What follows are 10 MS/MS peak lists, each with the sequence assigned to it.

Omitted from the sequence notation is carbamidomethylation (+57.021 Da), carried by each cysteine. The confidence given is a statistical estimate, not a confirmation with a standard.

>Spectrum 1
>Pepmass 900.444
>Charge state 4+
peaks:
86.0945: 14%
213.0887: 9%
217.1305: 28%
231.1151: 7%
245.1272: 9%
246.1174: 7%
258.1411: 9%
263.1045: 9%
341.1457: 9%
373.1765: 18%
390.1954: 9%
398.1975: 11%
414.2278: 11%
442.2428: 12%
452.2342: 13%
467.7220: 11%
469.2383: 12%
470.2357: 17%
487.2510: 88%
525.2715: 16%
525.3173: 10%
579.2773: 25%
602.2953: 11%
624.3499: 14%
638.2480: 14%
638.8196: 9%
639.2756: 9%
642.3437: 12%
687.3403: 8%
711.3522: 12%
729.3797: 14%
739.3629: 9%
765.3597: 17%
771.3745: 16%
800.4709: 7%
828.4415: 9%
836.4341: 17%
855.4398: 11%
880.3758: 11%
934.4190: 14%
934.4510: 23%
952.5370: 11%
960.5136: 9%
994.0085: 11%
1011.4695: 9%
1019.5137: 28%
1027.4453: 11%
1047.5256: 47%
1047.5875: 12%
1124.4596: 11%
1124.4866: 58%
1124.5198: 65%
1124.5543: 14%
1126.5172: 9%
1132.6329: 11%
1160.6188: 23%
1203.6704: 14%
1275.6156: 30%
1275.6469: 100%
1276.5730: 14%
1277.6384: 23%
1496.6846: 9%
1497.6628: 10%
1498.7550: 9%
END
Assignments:
| m/z | ion |
|---|---|
| 86.0945 | imm(L/I) |
| 258.1411 | y2-H2O |
| 341.1457 | int PNE |
| 373.1765 | y3-NH3 |
| 390.1954 | y3 |
| 467.7220 | b8++ |
| 469.2383 | y4-H2O |
| 487.2510 | y4 |
| 579.2773 | b4 |
| 638.2480 | int PFDYD |
| 880.3758 | y7 |
| 934.4190 | b8 |
| 1027.4453 | y8 |
| 1124.4866 | y9 |
| 1275.6156 | b11 |
| 1277.6384 | b24-H2O++ |
| 1496.6846 | y12 |
ID: YCVRPNSGIIDPGSTVTVSVMLQPFDYDPNEK - 0.90
Modified residues: only the fixed ones
Intensity explained: 32%
Measured neutral mass: 3597.747 Da

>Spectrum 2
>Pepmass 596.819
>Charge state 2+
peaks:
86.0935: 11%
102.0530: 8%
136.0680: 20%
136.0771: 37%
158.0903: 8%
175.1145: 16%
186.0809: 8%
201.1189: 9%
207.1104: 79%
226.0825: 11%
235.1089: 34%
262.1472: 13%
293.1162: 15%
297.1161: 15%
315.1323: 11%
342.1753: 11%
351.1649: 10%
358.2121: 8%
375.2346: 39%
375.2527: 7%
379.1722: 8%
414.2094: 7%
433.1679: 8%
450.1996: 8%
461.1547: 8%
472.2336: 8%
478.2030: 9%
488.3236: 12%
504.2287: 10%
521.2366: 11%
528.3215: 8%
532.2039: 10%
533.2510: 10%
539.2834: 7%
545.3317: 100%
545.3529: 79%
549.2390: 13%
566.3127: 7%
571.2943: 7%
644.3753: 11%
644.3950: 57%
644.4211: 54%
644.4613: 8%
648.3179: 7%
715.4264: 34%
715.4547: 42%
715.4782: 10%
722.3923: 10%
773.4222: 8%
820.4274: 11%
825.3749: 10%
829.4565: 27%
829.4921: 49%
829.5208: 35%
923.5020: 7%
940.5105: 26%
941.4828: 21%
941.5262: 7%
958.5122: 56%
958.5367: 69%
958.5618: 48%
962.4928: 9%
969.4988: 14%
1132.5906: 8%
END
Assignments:
| m/z | ion |
|---|---|
| 86.0935 | imm(L/I) |
| 136.0771 | imm(Y) |
| 158.0903 | y1-NH3 |
| 207.1104 | a2 |
| 235.1089 | b2 |
| 262.1472 | y2 |
| 293.1162 | int YE |
| 315.1323 | int ENA |
| 358.2121 | y3-NH3 |
| 375.2346 | y3 |
| 450.1996 | a4 |
| 478.2030 | b4 |
| 488.3236 | y4 |
| 521.2366 | a5 |
| 528.3215 | y5-NH3 |
| 532.2039 | b5-NH3 |
| 545.3317 | y5 |
| 549.2390 | b5 |
| 644.4211 | y6 |
| 715.4547 | y7 |
| 829.4921 | y8 |
| 940.5105 | y9-H2O |
| 941.5262 | y9-NH3 |
| 958.5367 | y9 |
ID: AYENAVGILSR - 0.99
Modified residues: none
Intensity explained: 50%
Measured neutral mass: 1191.623 Da

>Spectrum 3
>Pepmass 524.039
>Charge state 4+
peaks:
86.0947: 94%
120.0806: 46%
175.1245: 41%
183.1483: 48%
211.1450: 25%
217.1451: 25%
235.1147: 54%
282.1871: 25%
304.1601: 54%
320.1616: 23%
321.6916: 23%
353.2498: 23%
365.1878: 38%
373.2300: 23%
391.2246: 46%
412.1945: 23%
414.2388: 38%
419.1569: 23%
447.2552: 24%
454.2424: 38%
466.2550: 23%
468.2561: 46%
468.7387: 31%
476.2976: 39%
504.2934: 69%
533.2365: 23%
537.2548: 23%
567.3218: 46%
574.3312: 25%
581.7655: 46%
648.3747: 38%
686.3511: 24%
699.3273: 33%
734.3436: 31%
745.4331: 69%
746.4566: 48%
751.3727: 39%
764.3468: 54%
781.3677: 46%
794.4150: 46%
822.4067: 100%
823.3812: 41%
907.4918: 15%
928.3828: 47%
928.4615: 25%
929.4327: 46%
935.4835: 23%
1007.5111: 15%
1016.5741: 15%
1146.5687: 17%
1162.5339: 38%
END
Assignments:
| m/z | ion |
|---|---|
| 86.0947 | imm(L/I) |
| 365.1878 | y3 |
| 476.2976 | a4 |
| 504.2934 | b4 |
| 648.3747 | y6 |
| 734.3436 | b6-NH3 |
| 745.4331 | y7 |
| 751.3727 | b6 |
| 822.4067 | b7 |
| 907.4918 | a8 |
| 935.4835 | b8 |
| 1016.5741 | y10 |
| 1146.5687 | b11-H2O |
ID: RYAICSALAASALPALVMSK - 0.90
Modified residues: only the fixed ones
Intensity explained: 31%
Measured neutral mass: 2092.127 Da

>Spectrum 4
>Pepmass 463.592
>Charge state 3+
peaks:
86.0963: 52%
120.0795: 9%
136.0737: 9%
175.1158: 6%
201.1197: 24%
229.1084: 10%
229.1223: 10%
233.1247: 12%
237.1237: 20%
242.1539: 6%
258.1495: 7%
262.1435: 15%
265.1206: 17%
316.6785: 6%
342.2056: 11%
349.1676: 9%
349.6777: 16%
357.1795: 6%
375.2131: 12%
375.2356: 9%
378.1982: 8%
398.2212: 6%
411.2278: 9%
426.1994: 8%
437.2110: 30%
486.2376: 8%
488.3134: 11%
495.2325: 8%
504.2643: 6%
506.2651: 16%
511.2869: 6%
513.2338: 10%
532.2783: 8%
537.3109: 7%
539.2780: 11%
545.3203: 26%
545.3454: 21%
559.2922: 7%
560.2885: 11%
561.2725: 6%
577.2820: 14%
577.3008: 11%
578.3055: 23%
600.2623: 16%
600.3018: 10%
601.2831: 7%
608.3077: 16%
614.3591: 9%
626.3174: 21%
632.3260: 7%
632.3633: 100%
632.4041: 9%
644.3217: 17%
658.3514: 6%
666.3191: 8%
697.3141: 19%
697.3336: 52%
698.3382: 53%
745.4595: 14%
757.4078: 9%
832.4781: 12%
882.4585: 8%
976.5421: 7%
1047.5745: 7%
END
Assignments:
| m/z | ion |
|---|---|
| 86.0963 | imm(L/I) |
| 201.1197 | a2 |
| 229.1223 | b2 |
| 262.1435 | y2 |
| 316.6785 | y6++ |
| 342.2056 | b3 |
| 357.1795 | int DLAG |
| 488.3134 | y4 |
| 539.2780 | b6-H2O |
| 545.3203 | y5 |
| 614.3591 | y6-H2O |
| 626.3174 | b7-H2O |
| 632.3633 | y6 |
| 644.3217 | b7 |
| 745.4595 | y7 |
| 757.4078 | b8 |
| 832.4781 | y8 |
| 976.5421 | y10 |
| 1047.5745 | y11 |
ID: IDLAGSSLSGILDK - 0.99
Modified residues: none
Intensity explained: 39%
Measured neutral mass: 1387.754 Da

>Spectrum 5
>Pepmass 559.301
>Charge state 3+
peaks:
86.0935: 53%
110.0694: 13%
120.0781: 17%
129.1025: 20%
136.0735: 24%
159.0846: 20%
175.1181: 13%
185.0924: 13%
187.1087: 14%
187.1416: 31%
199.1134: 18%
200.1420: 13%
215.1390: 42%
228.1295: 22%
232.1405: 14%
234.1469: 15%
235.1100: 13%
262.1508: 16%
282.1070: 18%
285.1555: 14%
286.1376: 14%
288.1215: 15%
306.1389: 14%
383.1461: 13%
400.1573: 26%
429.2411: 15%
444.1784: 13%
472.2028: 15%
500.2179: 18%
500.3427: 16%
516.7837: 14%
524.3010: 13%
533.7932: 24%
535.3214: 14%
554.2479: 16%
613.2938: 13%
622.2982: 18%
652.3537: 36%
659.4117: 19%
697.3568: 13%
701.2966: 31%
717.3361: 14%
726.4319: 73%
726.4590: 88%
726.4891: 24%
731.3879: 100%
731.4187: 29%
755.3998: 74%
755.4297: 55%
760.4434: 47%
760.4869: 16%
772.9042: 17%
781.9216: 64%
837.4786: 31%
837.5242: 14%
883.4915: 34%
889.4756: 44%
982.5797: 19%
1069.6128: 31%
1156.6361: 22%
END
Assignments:
| m/z | ion |
|---|---|
| 86.0935 | imm(L/I) |
| 120.0781 | imm(F) |
| 175.1181 | y1 |
| 187.1416 | a2 |
| 215.1390 | b2 |
| 288.1215 | int SEA |
| 652.3537 | y12++ |
| 731.3879 | y14++ |
| 755.3998 | y7 |
| 772.9042 | y15-H2O++ |
| 781.9216 | y15++ |
| 883.4915 | y8 |
| 982.5797 | y9 |
| 1069.6128 | y10 |
| 1156.6361 | y11 |
ID: ITSAFSSVKPSEAVPR - 0.99
Modified residues: none
Intensity explained: 36%
Measured neutral mass: 1674.881 Da

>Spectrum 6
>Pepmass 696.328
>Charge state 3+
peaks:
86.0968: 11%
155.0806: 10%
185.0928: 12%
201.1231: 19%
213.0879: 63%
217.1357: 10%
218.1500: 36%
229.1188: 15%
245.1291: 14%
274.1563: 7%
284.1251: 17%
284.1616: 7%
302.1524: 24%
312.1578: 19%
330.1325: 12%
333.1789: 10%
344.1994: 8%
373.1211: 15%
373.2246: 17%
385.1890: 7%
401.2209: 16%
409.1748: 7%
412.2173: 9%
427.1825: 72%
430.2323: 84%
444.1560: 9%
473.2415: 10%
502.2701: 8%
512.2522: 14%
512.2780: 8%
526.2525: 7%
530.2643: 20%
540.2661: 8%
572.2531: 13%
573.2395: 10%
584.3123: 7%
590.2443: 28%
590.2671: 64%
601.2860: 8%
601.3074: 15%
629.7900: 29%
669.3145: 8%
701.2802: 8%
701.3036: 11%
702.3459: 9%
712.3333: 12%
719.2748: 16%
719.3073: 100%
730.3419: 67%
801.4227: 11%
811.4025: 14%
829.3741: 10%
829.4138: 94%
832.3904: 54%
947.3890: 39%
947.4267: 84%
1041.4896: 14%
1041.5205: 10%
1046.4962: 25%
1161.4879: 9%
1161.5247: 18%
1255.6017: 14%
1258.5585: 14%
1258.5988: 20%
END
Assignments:
| m/z | ion |
|---|---|
| 86.0968 | imm(L/I) |
| 155.0806 | b2 |
| 185.0928 | int PD-CO |
| 201.1231 | y2-NH3 |
| 213.0879 | int PD |
| 217.1357 | int PF-CO |
| 218.1500 | y2 |
| 229.1188 | int VE |
| 245.1291 | int PF |
| 274.1563 | a3 |
| 284.1251 | int PDA |
| 302.1524 | b3 |
| 312.1578 | int VPD |
| 330.1325 | int EAE |
| 333.1789 | y3 |
| 344.1994 | int PFV |
| 373.1211 | int CPD |
| 373.2246 | a4 |
| 401.2209 | b4 |
| 412.2173 | y4-H2O |
| 427.1825 | int PDVD |
| 430.2323 | y4 |
| 444.1560 | int CPDA |
| 473.2415 | int PFVE |
| 502.2701 | a5 |
| 512.2522 | b5-H2O |
| 530.2643 | b5 |
| 540.2661 | int PDVDL |
| 572.2531 | y5-H2O |
| 573.2395 | y5-NH3 |
| 590.2671 | y5 |
| 601.3074 | b6 |
| 629.7900 | y11++ |
| 669.3145 | int PDVDLE |
| 701.3036 | y6-H2O |
| 702.3459 | a7 |
| 712.3333 | b7-H2O |
| 719.3073 | y6 |
| 730.3419 | b7 |
| 801.4227 | a8 |
| 811.4025 | b8-H2O |
| 829.4138 | b8 |
| 832.3904 | y7 |
| 947.4267 | y8 |
| 1041.4896 | b10 |
| 1046.4962 | y9 |
| 1161.5247 | y10 |
| 1255.6017 | b12 |
| 1258.5585 | y11 |
ID: GPFVEAEVPDVDLECPDAK - 0.99
Modified residues: only the fixed ones
Intensity explained: 87%
Measured neutral mass: 2085.962 Da

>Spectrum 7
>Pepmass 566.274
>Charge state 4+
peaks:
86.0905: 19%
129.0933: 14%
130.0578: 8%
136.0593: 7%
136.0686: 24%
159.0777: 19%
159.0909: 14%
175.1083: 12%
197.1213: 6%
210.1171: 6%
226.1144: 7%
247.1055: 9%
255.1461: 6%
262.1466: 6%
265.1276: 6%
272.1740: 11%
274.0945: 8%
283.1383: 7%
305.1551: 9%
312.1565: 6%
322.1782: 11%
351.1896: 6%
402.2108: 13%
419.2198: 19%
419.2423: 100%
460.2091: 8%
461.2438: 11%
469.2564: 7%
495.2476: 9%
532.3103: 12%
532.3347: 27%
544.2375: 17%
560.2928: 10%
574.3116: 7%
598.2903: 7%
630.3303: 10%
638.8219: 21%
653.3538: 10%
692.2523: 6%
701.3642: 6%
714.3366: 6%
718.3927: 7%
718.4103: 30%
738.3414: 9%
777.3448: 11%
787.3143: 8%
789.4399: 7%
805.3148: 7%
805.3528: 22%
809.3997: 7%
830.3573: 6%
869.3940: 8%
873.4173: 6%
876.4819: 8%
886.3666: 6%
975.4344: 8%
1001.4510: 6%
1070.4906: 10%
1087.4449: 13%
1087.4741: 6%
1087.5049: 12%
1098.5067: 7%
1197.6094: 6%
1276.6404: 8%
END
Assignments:
| m/z | ion |
|---|---|
| 159.0909 | imm(W) |
| 305.1551 | y2-NH3 |
| 351.1896 | y5-NH3++ |
| 402.2108 | y3-NH3 |
| 419.2423 | y3 |
| 532.3347 | y4 |
| 544.2375 | b10++ |
| 701.3642 | y5-NH3 |
| 718.4103 | y5 |
| 787.3143 | b7-H2O |
| 789.4399 | y6 |
| 805.3148 | b7 |
| 809.3997 | y14++ |
| 876.4819 | y7 |
| 1087.4741 | b10 |
ID: ISYHGSCPQGLADSAWIPFR - 0.90
Modified residues: only the fixed ones
Intensity explained: 36%
Measured neutral mass: 2261.067 Da

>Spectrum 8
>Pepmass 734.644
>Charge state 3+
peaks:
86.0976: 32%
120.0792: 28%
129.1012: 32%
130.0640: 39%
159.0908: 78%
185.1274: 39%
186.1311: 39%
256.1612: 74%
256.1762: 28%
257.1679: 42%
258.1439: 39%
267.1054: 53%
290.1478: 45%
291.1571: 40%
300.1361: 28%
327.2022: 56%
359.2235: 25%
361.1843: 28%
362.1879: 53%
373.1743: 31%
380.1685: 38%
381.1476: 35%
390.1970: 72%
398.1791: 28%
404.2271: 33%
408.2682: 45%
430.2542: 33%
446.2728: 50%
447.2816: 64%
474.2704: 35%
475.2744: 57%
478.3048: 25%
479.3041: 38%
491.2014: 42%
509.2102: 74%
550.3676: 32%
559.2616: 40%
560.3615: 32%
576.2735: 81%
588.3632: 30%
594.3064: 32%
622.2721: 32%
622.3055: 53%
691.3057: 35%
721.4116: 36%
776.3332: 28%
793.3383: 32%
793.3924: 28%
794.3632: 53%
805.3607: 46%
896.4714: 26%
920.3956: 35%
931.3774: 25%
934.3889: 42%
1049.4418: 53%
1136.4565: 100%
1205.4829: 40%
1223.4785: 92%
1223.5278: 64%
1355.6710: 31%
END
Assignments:
| m/z | ion |
|---|---|
| 86.0976 | imm(L/I) |
| 129.1012 | y1-H2O |
| 159.0908 | imm(W) |
| 258.1439 | y2-H2O |
| 267.1054 | b2 |
| 373.1743 | y3-NH3 |
| 380.1685 | int HNQ |
| 381.1476 | b3 |
| 390.1970 | y3 |
| 491.2014 | b4-H2O |
| 509.2102 | b4 |
| 559.2616 | y4-NH3 |
| 576.2735 | y4 |
| 622.3055 | b5 |
| 691.3057 | y5 |
| 776.3332 | b7-NH3 |
| 805.3607 | y6 |
| 934.3889 | y7 |
| 1049.4418 | b9-NH3 |
| 1136.4565 | y9 |
| 1205.4829 | y10-H2O |
| 1223.4785 | y10 |
ID: EHNQLNGWSSDENDWNEK - 0.99
Modified residues: none
Intensity explained: 44%
Measured neutral mass: 2200.910 Da

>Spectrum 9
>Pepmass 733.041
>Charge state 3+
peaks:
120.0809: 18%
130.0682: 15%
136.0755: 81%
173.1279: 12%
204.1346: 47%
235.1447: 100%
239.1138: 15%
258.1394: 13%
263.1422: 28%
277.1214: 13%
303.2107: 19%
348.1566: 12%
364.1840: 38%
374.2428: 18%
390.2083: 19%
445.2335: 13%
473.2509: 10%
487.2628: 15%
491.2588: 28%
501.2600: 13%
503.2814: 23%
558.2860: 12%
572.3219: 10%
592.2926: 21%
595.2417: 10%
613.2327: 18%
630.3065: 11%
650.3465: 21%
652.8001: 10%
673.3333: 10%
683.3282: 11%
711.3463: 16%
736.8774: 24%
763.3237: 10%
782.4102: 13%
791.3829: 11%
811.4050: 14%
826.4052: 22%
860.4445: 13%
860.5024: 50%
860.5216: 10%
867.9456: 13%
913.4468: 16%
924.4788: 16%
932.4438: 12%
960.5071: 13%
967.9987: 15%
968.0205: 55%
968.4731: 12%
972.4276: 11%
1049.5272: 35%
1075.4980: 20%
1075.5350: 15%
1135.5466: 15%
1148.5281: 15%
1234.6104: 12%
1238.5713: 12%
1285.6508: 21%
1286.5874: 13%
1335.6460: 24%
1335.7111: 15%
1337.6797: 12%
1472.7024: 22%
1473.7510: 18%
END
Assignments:
| m/z | ion |
|---|---|
| 120.0809 | imm(F) |
| 136.0755 | imm(Y) |
| 204.1346 | y2 |
| 235.1447 | a2 |
| 239.1138 | int HT |
| 263.1422 | b2 |
| 277.1214 | int FE |
| 303.2107 | y3 |
| 348.1566 | int FEA |
| 374.2428 | y4 |
| 390.2083 | int LFE |
| 473.2509 | b8-H2O++ |
| 503.2814 | y5 |
| 650.3465 | y6 |
| 736.8774 | y13++ |
| 860.5024 | y8 |
| 867.9456 | y15++ |
| 924.4788 | y16++ |
| 967.9987 | y17++ |
| 1049.5272 | y18++ |
| 1135.5466 | y10 |
| 1234.6104 | y11 |
| 1335.6460 | y12 |
| 1472.7024 | y13 |
ID: VYSIYVHTVCDPLFEAVGK - 0.99
Modified residues: only the fixed ones
Intensity explained: 51%
Measured neutral mass: 2196.101 Da

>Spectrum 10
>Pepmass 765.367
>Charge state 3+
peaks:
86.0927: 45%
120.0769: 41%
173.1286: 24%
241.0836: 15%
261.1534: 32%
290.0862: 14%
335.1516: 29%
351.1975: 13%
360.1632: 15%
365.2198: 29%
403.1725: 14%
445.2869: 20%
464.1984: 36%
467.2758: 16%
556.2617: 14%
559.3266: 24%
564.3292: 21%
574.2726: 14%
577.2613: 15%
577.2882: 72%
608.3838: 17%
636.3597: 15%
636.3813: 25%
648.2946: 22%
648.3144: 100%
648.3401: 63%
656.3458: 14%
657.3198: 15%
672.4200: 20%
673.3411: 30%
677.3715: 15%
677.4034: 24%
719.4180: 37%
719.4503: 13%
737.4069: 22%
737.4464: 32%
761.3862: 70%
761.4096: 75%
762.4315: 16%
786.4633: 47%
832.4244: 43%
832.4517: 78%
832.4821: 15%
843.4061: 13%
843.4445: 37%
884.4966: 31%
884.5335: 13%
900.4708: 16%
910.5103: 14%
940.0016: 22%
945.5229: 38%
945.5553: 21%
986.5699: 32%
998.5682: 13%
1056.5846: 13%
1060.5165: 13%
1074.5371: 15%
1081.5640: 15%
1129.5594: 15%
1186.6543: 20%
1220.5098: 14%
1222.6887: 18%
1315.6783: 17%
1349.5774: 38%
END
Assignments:
| m/z | ion |
|---|---|
| 335.1516 | y2 |
| 464.1984 | y3 |
| 556.2617 | b5-H2O |
| 574.2726 | b5 |
| 577.2882 | y4 |
| 648.3144 | y5 |
| 673.3411 | b6 |
| 761.3862 | y6 |
| 832.4244 | y7 |
| 843.4445 | b8 |
| 900.4708 | b9 |
| 945.5229 | y8 |
| 1060.5165 | b10 |
| 1220.5098 | b11 |
| 1349.5774 | b12 |
ID: KSDGWVGLGCCELAIALECR - 0.99
Modified residues: only the fixed ones
Intensity explained: 32%
Measured neutral mass: 2293.079 Da

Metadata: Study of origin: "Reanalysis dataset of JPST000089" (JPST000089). The specimen is from Homo sapiens. Peptides were identified with three search engines combined by a search-engine-independent score at 1% false discovery rate. Runs appear to be repeated analyses of one cell line without experimental groups. Cleavage enzyme: trypsin. Recorded on TripleTOF 5600.